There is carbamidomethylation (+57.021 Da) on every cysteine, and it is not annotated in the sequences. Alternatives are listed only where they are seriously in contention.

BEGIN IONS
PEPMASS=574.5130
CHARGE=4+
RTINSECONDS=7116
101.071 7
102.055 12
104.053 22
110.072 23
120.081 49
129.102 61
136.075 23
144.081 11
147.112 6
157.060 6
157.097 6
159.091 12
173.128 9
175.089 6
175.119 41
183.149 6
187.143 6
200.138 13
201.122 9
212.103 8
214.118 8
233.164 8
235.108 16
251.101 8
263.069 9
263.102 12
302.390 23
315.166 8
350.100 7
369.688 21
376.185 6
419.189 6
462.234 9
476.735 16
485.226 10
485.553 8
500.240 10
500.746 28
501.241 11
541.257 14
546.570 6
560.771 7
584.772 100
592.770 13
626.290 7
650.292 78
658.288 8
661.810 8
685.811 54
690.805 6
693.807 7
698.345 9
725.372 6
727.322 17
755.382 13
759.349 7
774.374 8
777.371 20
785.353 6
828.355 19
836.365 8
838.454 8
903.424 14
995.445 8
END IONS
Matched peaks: y1 = 175.119, y5^2+ = 369.688, y7^2+ = 476.735, y8^2+ = 541.257, y9^2+ = 584.772, y10^2+ = 650.292, y11^2+ = 685.811, b2 = 200.138, b3 = 315.166, b4 = 462.234, b7 = 777.371, b9 = 995.445, y6-17 = 836.365, internal LS-28 = 173.128, internal LS = 201.122, internal DF-28 = 235.108, internal DM[+15.9949] = 263.069, internal DF = 263.102, internal SDM[+15.9949] = 350.100, internal DFL = 376.185, internal EVDR = 500.240, E immonium = 102.055, M immonium = 104.053, F immonium = 120.081, internal EVDR isotope = 501.241
Suggested sequence: AKDFLSDM[+15.9949]AMSEVDRFMER picked at isotope +1
Conf.: fairly high, 95%
Alternative assignments: none found
Mods: oxidation on M8
Molecular formula: C96H152N26O33S3
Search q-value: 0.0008
Stretches of unproven order: A1-K2, L5-D7, V13-D14, R15-E18

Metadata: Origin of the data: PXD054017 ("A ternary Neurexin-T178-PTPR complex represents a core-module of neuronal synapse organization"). Species in the dataset: Mus musculus and Rattus norvegicus. Sample details: material: brain membrane fraction; treatment: none (input membranes); method: Q Exactive HF-X, HCD top25. Enzymatic digestion was performed using trypsin. Fragmentation was carried out by HCD.